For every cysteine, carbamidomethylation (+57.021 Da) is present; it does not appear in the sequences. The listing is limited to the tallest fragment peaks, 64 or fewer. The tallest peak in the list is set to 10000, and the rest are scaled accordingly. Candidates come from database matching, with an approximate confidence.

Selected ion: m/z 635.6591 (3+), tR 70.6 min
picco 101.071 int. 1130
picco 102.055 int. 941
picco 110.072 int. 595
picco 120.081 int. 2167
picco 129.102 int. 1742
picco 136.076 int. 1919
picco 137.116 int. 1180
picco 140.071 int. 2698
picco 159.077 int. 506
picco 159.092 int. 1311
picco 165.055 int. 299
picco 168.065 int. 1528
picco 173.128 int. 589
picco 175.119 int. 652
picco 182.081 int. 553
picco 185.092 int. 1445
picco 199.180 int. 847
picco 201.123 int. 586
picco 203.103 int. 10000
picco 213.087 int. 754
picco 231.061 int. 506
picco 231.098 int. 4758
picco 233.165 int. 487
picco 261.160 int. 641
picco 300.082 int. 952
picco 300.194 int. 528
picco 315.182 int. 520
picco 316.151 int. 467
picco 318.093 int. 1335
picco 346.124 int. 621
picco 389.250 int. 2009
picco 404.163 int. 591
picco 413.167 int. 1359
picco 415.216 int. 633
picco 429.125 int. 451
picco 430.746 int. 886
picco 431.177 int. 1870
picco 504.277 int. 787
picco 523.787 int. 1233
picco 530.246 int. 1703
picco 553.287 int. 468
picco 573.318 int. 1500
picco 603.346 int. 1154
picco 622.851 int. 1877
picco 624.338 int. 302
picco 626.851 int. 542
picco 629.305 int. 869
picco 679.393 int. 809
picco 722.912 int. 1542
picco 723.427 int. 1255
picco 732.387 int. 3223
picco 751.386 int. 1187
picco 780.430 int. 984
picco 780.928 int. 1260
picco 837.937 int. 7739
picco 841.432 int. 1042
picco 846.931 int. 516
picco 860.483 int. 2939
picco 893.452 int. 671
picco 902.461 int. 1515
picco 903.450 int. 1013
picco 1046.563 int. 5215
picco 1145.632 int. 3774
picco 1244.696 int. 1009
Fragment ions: 102.055 (E immonium); 159.092 (W immonium); 173.128 (internal SL-CO); 175.119 (y1); 201.123 (internal SL); 203.103 (a2); 213.087 (b2-H2O); 231.061 (internal DD); 231.098 (b2); 300.082 (internal DDS-H2O); 300.194 (internal SLV); 315.182 (internal WK); 316.151 (internal DSL); 318.093 (internal DDS); 346.124 (b3); 389.250 (y3); 415.216 (internal DSLV); 430.746 (y7 2+); 431.177 (internal DDSL); 504.277 (y4); 523.787 (y8 2+); 573.318 (y9 2+); 603.346 (y5); 622.851 (y10 2+); 679.393 (y11 2+); 722.912 (y12 2+); 732.387 (y6); 780.430 (y13 2+); 780.928 (y13 2+ 13C); 837.937 (y14 2+); 860.483 (y7); 893.452 (y15-H2O 2+); 902.461 (y15 2+); 1046.563 (y8); 1145.632 (y9); 1244.696 (y10)
Leading candidate: TEDDSLVVWKEVDLTR (confidence 99%)
Calculated monoisotopic mass: 1903.9527 Da; Explained intensity: 70%; Bond coverage: 14 of 15; Protein's organism: Homo sapiens; Measured neutral mass: 1903.955 Da

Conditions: The sample was obtained from Homo sapiens. Sample conditions: extract: whole proteome; method: triplex SILAC (light/medium/heavy), basic reversed-phase fractionation, Q Exactive; silac mix: light DMSO, medium lenalidomide 1 uM, heavy lenalidomide 10 uM; fraction: 01. Proteins were proteolysed with trypsin. Fragmentation technique: HCD.